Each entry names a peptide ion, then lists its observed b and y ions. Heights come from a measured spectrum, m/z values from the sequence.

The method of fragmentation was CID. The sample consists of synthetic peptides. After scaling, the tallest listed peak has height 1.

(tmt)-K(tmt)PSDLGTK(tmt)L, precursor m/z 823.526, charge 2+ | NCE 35
#1 443.774 = 0.020 (b_4++)
#2 489.360 = 0.060 (y_2)
#3 587.428 = 0.790 (b_1)
#4 590.407 = 0.030 (y_3)
#5 647.429 = 0.110 (y_4)
#6 757.979 = 0.290 (b_8++)
#7 760.513 = 0.840 (y_5)
#8 771.513 = 0.020 (b_3)
#9 875.540 = 0.040 (y_6)
#10 886.540 = 0.760 (b_4)
#11 962.572 = 0.020 (y_7)
#12 999.624 = 0.040 (b_5)
#13 1056.645 = 0.020 (b_6)
#14 1059.625 = 1.000 (y_8)
#15 1157.693 = 0.020 (b_7)

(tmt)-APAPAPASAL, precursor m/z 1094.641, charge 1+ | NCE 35
#1 398.260 = 0.040 (b_2)
#2 458.261 = 0.410 (y_5)
#3 469.297 = 0.320 (b_3)
#4 529.298 = 0.020 (y_6)
#5 566.350 = 0.040 (b_4)
#6 626.351 = 0.480 (y_7)
#7 637.387 = 0.680 (b_5)
#8 697.388 = 0.030 (y_8)
#9 734.440 = 0.020 (b_6)
#10 794.441 = 1.000 (y_9)
#11 805.477 = 0.200 (b_7)
#12 892.509 = 0.240 (b_8)
#13 963.546 = 0.460 (b_9)

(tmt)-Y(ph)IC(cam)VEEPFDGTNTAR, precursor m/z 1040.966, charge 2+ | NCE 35
#1 461.247 = 0.020 (y_4)
#2 473.200 = 0.180 (b_1)
#3 489.736 = 0.020 (y_9++)
#4 586.284 = 0.120 (b_2)
#5 618.778 = 0.020 (y_11++)
#6 619.316 = 1.000 (y_6)
#7 734.343 = 0.060 (y_7)
#8 746.315 = 0.080 (b_3)
#9 748.328 = 0.020 (y_13++)
#10 804.870 = 0.030 (y_14++)
#11 845.383 = 0.150 (b_4)
#12 881.411 = 0.050 (y_8)
#13 974.426 = 0.410 (b_5)
#14 978.464 = 0.750 (y_9)
#15 1103.468 = 0.700 (b_6)
#16 1107.506 = 0.230 (y_10)
#17 1200.521 = 0.020 (b_7)
#18 1236.549 = 0.130 (y_11)
#19 1335.618 = 0.070 (y_12)
#20 1347.589 = 0.060 (b_8)
#21 1462.616 = 0.640 (b_9)
#22 1495.648 = 0.090 (y_13)
#23 1519.638 = 0.020 (b_10)
#24 1608.732 = 0.060 (y_14)
#25 1906.813 = 0.030 (b_14)

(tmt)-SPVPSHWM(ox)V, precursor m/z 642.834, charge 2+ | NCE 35
#1 265.122 = 0.040 (y_2)
#2 317.202 = 0.080 (b_1)
#3 417.737 = 0.280 (b_6++)
#4 451.201 = 0.180 (y_3)
#5 510.777 = 0.410 (b_7++)
#6 513.323 = 0.480 (b_3)
#7 584.295 = 1.000 (b_8++)
#8 588.260 = 0.080 (y_4)
#9 675.292 = 0.010 (y_5)
#10 697.408 = 0.140 (b_5)
#11 772.345 = 0.290 (y_6)
#12 834.467 = 0.510 (b_6)
#13 968.466 = 0.060 (y_8)
#14 1020.546 = 0.080 (b_7)